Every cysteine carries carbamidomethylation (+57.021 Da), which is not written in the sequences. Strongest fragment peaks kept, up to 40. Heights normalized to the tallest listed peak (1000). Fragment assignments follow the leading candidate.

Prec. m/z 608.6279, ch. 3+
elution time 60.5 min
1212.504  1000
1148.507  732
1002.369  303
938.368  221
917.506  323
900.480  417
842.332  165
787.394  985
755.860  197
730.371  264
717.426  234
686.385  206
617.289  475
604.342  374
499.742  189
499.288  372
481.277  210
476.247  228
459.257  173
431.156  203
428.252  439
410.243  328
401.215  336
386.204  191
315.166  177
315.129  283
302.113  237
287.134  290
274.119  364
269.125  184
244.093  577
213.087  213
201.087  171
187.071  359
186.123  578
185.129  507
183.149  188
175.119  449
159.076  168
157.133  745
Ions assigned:
- y7, 842.332
- y8, 1002.369
- y10, 1212.504
- y13(2+), 755.860
- b2, 185.129
- b5, 499.288
- y8-CH4SO, 938.368
- y10-CH4SO, 1148.507
- b5-H2O, 481.277
- a2, 157.133
- int EGK, 315.166
- int AEGK, 386.204
- int EGKL, 428.252
Proposed sequence: IAEGKLPICAEM[Oxidation]CSTK
Certainty: 90%
Modifications: oxidation on M12
Calculated mass: 1822.8627 Da
Precursor error: -0.5 ppm
Intensity explained: 37%
Backbone bonds with an ion: 6 of 15
Precursor neutral mass: 1822.862 Da
Stretches of unproven order: I1-A2, G4-K5, P7-I8, A10-K16

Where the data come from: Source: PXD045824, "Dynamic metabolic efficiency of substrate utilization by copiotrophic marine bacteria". The study's record names Alteromonas macleodii and Ruegeria pomeroyi DSS-3. Conditions of this sample: strain: DSS-3; material: cells; medium: glucose + acetate. The protease here was trypsin. Acquired on Orbitrap Fusion.